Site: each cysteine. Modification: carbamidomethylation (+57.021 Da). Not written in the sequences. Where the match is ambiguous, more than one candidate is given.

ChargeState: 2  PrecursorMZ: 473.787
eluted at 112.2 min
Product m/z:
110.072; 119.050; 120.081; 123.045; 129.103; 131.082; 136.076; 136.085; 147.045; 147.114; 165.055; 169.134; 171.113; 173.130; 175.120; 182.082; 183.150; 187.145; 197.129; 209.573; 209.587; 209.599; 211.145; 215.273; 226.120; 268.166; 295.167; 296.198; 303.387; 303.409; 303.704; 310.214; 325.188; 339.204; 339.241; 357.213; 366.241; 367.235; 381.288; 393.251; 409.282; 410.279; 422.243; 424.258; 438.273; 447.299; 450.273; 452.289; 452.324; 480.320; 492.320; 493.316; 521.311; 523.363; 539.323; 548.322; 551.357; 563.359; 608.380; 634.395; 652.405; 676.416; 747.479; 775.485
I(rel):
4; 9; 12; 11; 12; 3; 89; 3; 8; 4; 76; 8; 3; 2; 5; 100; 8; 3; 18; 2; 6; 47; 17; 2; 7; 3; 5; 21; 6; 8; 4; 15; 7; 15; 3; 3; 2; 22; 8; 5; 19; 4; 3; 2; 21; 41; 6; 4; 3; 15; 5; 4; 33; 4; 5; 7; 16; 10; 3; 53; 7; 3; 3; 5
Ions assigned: 136.08 immonium Y, 169.13 internal-PV-CO, 171.11 internal-VA, 182.08 y1+, 183.15 a2+, 197.13 internal-PV, 211.15 b2+, 295.17 y2+, 296.20 internal-PVV, 310.21 b3+, 357.21 internal-AATI, 367.24 internal-PVVA, 381.29 a4+, 409.28 b4+, 438.27 internal-PVVAA, 452.32 a5+, 480.32 b5+, 523.36 a6+, 539.32 internal-PVVAAT, 551.36 b6+, 634.40 b7-H2O+, 652.41 b7+, 747.48 b8-H2O+
Leading candidate: LPVVAATIY (0.99)
PTMs: none | Formula: C46H75N9O12 | Calculated mass: 945.5535 Da | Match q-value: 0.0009 | Observed mass: 945.559 Da | Order taken from the database: L1-P2

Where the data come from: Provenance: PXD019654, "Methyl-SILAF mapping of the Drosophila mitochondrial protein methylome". Species: Drosophila melanogaster. Digestion of the proteins employed trypsin. Dissociation method: HCD.